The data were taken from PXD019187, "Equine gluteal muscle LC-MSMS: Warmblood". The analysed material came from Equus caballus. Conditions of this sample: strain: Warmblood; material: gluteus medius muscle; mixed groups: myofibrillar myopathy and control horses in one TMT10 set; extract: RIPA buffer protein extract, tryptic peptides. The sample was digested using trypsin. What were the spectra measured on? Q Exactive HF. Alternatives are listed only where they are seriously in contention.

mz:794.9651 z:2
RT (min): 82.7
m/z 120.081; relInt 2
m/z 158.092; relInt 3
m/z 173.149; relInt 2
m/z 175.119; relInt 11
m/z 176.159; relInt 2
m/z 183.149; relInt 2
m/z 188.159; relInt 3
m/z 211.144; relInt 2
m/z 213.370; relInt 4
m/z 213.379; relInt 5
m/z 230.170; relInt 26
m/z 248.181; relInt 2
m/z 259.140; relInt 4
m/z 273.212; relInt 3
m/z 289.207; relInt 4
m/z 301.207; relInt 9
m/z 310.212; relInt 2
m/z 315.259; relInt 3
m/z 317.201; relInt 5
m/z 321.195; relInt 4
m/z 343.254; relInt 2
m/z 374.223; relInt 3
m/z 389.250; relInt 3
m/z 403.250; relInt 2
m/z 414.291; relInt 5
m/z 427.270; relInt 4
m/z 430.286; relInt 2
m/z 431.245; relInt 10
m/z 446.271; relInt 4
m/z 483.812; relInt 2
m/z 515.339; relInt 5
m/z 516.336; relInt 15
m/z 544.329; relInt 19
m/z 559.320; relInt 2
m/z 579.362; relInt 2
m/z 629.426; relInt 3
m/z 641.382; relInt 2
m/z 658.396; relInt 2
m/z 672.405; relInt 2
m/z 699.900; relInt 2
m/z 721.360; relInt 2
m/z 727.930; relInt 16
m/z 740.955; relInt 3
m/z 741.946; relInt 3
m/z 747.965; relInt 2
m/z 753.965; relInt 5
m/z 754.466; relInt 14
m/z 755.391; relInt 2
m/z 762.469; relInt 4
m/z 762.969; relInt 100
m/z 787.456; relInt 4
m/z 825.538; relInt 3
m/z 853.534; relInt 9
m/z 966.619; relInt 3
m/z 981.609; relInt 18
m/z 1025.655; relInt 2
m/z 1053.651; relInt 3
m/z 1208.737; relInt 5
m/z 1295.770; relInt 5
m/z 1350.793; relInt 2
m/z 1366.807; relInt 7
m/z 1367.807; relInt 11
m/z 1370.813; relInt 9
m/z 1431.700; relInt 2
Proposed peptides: {"[+229.1629]-SGGLPLVLSM[+15.9949]LTR": 0.99}
Molecular formula: C67[13C]4H126N17[15N]O20S
Precursor error: -4.1 ppm
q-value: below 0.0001
Residues whose order the peaks leave open: L11-T12
Assignments: 158.09 (y1-NH3), 175.12 (y1), 230.17 (whole tag), 259.14 (y2-NH3), 289.21 (a1), 310.21 (internal PLV), 317.20 (b1), 374.22 (b2), 389.25 (y3), 403.25 (a3), 431.25 (b3), 516.34 (a4), 544.33 (b4), 559.32 (y5-CH4SO), 641.38 (b5), 672.41 (y6-CH4SO), 754.47 (b6), 762.97 (p-CH4SO^2+), 825.54 (a7), 853.53 (b7), 966.62 (b8), 981.61 (y9-CH4SO), 1025.66 (a9), 1053.65 (b9), 1208.74 (y12-CH4SO), 1295.77 (b11-H2O)